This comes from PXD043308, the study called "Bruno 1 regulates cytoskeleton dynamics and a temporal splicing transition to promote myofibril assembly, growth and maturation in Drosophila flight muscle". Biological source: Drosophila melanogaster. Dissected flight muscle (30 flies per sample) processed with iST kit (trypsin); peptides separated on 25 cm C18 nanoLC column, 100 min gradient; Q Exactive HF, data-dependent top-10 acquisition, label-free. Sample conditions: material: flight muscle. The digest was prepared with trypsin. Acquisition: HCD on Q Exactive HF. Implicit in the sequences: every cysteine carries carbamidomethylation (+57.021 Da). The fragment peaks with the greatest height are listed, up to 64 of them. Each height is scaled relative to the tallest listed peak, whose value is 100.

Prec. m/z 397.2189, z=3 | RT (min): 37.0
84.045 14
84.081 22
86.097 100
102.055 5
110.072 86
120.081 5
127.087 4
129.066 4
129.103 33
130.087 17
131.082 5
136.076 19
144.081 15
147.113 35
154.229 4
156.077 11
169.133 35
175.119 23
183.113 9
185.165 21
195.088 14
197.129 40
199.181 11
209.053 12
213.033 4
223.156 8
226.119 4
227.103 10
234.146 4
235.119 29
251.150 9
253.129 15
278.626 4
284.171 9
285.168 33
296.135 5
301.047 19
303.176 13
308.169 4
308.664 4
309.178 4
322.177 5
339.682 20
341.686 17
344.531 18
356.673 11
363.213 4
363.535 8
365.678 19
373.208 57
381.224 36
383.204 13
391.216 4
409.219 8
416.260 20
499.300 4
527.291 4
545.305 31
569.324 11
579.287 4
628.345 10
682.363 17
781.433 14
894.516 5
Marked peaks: 175.119 y1+ +R | 303.176 y2+ +Q | 416.260 y3+ +L | 545.305 y4+ +E | 682.363 y5+ +H | 341.686 y5++ | 781.433 y6+ +V | 391.216 y6++ | 894.516 y7+ +L | 344.531 y8+++ +H | 363.535 y9+++ +G | 296.135 b3+ +TGH | 409.219 b4+ +L | 285.168 y2-H2O+ | 527.291 y4-H2O+ | 131.082 a2+ | 381.224 a4+ | 308.169 GHL internal | 84.045 E-H2O immonium | 86.097 L/I immonium | 102.055 E immonium | 110.072 H immonium
Assignment: TGHLVHELQR
Assignment confidence: 0.99
Mods: none
Chemical formula: C51H84N18O15
Precursor mass error: -1.2 ppm
Intensity explained: 44%
Backbone bonds with an ion: 9 of 9
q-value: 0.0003
Order not fixed by the main ion series: none